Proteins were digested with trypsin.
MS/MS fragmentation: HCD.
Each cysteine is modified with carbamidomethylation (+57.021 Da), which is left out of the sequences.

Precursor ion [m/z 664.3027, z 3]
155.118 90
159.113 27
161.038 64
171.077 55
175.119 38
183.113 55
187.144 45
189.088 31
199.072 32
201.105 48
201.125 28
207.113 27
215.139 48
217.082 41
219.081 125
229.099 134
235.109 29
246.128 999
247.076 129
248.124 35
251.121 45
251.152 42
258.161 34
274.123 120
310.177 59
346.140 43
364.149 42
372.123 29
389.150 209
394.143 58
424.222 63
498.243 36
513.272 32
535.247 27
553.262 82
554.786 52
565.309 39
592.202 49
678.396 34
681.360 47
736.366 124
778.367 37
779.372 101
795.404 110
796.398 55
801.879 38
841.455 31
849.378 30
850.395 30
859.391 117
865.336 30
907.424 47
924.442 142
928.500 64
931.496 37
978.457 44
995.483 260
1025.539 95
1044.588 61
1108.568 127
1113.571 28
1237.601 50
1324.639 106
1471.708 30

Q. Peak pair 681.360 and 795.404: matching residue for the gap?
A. Delta = 114.044; match: asparagine (N) (residue mass 114.043).

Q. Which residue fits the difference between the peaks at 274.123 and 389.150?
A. The difference is 115.027, which corresponds to aspartate (D), residue mass 115.027.

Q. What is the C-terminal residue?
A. Residue: lysine (K).

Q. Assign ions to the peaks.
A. 310.177 = y2 +YK, 424.222 = y3 +N, 553.262 = y4 +E, 681.360 = y5 +K, 795.404 = y6 +N, 924.442 = y7 +E, 995.483 = y8 +A, 498.243 = y8++, 1108.568 = y9 +L, 554.786 = y9++, 1237.601 = y10 +E, 1324.639 = y11 +S, 1471.708 = y12 +F, 801.879 = y13++ +M, 859.391 = y14++ +D, 274.123 = b2 +CL, 389.150 = b3 +D, 535.247 = y4-H2O, 778.367 = y6-NH3, 907.424 = y7-NH3, 978.457 = y8-NH3, 246.128 = a2, 189.088 = int SE-CO, 199.072 = int SE-H2O, 207.113 = int FS-CO, 217.082 = int SE, 219.081 = int DM-CO, 235.109 = int FS, 247.076 = int DM, 346.140 = int FSE-H2O, 364.149 = int FSE, 394.143 = int DMF

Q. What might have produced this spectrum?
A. CLDMFSELAENKENYK
Assignment confidence: firm
Other candidates: none close
Probable second peptide in the scan: HLINADDVSPSYINLYR, charge 3, m/z 664.01; its peaks: 175.119 = y1, 251.152 = b2, 565.309 = y4, 678.396 = y5, 779.372 = b7, 841.455 = y6, 1025.539 = y8